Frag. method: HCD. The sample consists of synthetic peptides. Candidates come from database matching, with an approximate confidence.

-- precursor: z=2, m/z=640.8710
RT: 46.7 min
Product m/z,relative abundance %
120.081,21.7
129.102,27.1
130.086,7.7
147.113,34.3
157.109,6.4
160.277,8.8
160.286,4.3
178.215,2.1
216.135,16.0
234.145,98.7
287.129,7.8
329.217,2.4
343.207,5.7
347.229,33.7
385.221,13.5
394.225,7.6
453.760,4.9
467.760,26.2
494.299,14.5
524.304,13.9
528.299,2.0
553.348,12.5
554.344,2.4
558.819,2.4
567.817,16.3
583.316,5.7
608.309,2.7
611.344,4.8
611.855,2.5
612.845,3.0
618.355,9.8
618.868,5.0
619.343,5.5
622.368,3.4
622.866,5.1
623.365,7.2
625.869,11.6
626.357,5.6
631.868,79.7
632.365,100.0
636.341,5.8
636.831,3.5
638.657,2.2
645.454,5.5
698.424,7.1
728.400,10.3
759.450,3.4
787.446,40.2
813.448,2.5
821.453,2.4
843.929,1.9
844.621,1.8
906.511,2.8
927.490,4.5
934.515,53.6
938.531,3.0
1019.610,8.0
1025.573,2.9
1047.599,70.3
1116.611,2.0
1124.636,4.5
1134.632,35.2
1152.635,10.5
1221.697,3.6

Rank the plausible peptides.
{"RVSPISFFLSK": "99%"}

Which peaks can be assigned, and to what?
precursor-NH3 2+ (632.365); y2 (234.145); precursor-H2O 2+ (631.868); b9 (1047.599); b8 (934.515); b7 (787.446); b10 (1134.632); y1 (147.113); y3 (347.229); y1-H2O (129.102); b8 2+ (467.760); imm(F) (120.081); b10 2+ (567.817); y2-H2O (216.135); y4 (494.299); b9 2+ (524.304); b7-H2O 2+ (385.221); b5 (553.348); y6 (728.400); a9 (1019.610); y1-NH3 (130.086); b7 2+ (394.225); b3 (343.207); y10 (1124.636); b6-H2O (622.368); a7 (759.450); y8 (938.531); y9 (1025.573); b10-H2O 2+ (558.819); y3-H2O (329.217); b10-H2O (1116.611)

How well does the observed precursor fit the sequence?
The error is -1.1 ppm relative to the theoretical m/z of 640.8717.

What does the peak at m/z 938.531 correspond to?
You are looking at y8 at m/z 938.531, which corresponds to the last 8 residues (PISFFLSK), charge 1+.